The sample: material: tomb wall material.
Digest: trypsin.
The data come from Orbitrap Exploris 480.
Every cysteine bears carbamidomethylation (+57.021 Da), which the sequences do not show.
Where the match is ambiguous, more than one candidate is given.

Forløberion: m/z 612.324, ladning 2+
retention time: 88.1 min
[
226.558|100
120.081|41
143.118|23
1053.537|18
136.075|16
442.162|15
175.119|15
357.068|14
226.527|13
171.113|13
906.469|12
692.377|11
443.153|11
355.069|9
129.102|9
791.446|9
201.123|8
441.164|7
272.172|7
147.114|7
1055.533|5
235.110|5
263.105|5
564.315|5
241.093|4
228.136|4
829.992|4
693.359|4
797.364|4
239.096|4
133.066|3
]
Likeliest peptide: AVFDVQEFLR [almost certain]
Modified residues: none | Chemical formula: C57H86N14O16 | Intensity explained: 36% | Bonds covered: 6 of 9 | Observed mass: 1222.633 Da | Order taken from the database: A1-V2, E7-L9
Fragment matches:
175.119	y1
564.315	y4
692.377	y5
791.446	y6
906.469	y7
1053.537	y8
171.113	b2
143.118	a2
120.081	imm F